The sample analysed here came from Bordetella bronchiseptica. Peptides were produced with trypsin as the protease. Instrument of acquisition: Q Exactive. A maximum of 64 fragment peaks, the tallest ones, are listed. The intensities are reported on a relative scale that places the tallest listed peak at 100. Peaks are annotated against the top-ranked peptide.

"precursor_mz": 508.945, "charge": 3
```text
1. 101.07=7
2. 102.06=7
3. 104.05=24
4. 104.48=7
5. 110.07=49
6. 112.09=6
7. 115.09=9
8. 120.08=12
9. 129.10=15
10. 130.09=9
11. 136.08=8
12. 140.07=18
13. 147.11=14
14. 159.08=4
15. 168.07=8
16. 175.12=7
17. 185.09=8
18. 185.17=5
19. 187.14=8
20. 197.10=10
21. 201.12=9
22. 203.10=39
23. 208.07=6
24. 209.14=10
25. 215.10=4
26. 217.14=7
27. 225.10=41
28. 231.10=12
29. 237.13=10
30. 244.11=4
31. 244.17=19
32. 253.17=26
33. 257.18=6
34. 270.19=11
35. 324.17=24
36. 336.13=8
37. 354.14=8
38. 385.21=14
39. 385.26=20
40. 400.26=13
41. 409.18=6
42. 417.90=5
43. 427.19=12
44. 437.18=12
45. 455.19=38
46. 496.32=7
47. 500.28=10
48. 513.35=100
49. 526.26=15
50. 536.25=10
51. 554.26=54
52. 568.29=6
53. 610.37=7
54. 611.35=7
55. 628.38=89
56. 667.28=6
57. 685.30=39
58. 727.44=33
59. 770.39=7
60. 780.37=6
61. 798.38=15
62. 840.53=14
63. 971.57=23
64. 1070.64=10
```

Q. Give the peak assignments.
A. {"102.06": "E immonium", "104.05": "M immonium", "110.07": "H immonium", "112.09": "R-NH3 immonium", "129.10": "y1-H2O+", "130.09": "y1-NH3+", "147.11": "y1+", "197.10": "int. SH-CO", "203.10": "a2+", "209.14": "int. HV-CO", "215.10": "int. VD", "225.10": "int. SH", "231.10": "b2+", "237.13": "int. HV", "244.17": "y2+", "257.18": "y4++", "270.19": "int. LR", "324.17": "int. SHV", "336.13": "int. ESH-H2O", "354.14": "int. ESH", "400.26": "y3+", "427.19": "a4+", "437.18": "b4-H2O+", "455.19": "b4+", "496.32": "y4-NH3+", "513.35": "y4+", "526.26": "a5+", "536.25": "b5-H2O+", "554.26": "b5+", "610.37": "y5-H2O+", "611.35": "y5-NH3+", "628.38": "y5+", "667.28": "b6-H2O+", "685.30": "b6+", "727.44": "y6+", "770.39": "a7+", "780.37": "b7-H2O+", "798.38": "b7+", "840.53": "y7+", "971.57": "y8+", "1070.64": "y9+"}

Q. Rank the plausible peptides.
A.
1) TESHVMLVDLRPK [99%]

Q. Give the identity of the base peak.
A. You are looking at y4+ at m/z 513.35, which corresponds to the last 4 residues (LRPK), charge 1+.

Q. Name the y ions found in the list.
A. y1, y2, y3, y4, y5, y6, y7, y8 and y9.